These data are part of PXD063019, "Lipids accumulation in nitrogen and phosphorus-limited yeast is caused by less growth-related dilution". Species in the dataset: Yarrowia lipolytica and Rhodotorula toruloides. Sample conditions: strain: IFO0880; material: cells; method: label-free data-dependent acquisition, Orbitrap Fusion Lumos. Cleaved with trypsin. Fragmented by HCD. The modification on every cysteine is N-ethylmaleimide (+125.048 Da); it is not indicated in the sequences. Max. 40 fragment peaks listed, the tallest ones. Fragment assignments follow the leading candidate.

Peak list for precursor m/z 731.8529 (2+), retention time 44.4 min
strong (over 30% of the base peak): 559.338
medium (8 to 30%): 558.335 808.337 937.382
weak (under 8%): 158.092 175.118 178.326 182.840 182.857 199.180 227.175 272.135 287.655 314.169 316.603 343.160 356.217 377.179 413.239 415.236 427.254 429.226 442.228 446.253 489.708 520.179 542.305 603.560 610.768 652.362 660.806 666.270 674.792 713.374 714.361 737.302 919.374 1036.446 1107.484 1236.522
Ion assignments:
175.118,y1
377.179,y3
666.270,y6
737.302,y7
808.337,y8
937.382,y9
1036.446,y10
1107.484,y11
1236.522,y12
227.175,b2
356.217,b3
427.254,b4
158.092,y1-NH3
272.135,y2-H2O
919.374,y9-H2O
199.180,a2
314.169,internal-LEA
413.239,internal-LEAV
Peptide: ILEAVEAASSDSDR
Probability correct: 99%
Could also be: nothing close
Formula: C59H99N17O26; Theoretical neutral mass: 1461.6947 Da; Precursor mass error: -2.4 ppm; Backbone bonds with an ion: 9 of 13; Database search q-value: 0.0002; From protein: BY PROTMAP: gi|472581548|gb|EMS19282.1| C-5 sterol desaturase [Rhodosporidium toruloides NP11] gi|647396999|emb|CDR39766.1| RHTO0S04e08988g1_1 [Rhodosporidium toruloides] (FGENESH: predicted gene_1.362, A0A0K3CBI5); Protein positions: 325-338; Neutral mass: 1461.691 Da